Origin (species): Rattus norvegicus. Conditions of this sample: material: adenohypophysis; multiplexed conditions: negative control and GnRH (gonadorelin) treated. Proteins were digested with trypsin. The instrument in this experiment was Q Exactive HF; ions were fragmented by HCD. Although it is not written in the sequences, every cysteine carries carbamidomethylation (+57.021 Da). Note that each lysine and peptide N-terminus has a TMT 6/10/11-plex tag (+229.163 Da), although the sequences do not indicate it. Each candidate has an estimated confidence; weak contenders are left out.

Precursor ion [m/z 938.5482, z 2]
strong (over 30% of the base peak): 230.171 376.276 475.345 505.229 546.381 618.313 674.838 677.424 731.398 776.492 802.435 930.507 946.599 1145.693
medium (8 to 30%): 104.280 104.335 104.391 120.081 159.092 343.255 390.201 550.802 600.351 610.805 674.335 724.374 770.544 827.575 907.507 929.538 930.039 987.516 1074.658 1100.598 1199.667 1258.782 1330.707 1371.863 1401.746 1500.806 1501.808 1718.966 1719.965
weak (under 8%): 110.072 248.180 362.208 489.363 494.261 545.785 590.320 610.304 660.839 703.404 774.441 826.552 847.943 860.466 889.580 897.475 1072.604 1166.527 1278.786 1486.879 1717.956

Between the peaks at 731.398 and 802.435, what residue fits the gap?
For a gap of 71.037, the match is alanine (A), with residue mass 71.037.

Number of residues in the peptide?
The peptide has 13 residues.

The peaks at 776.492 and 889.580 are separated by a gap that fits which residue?
The gap comes to 113.088. The residue that fits is leucine or isoleucine (L/I), residue mass 113.084.

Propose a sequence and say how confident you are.
CDIIAQGIVMAVK
Confidence: 0.99

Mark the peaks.
376.276 y1; 475.345 y2; 546.381 y3; 677.424 y4; 776.492 y5; 889.580 y6; 946.599 y7; 1074.658 y8; 1145.693 y9; 1258.782 y10; 1371.863 y11; 1486.879 y12; 390.201 b1; 505.229 b2; 618.313 b3; 731.398 b4; 802.435 b5; 987.516 b7; 1100.598 b8; 1199.667 b9; 1330.707 b10; 1401.746 b11; 1500.806 b12; 362.208 a1; 590.320 a3; 703.404 a4; 774.441 a5; 1072.604 a8; 929.538 parent-H2O^2; 930.039 parent-NH3^2; 230.171 intact tag; 1501.808 b12 iso1

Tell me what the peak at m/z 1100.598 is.
The peak at m/z 1100.598 comes from b8, that is, the first 8 residues (CDIIAQGI), charge 1+.

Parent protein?
Succinate--CoA ligase [ADP-forming] subunit beta, mitochondrial (Sucla2, A0A8I6A1U8), residues 372 to 384.

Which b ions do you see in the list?
b1, b2, b3, b4, b5, b7, b8, b9, b10, b11 and b12.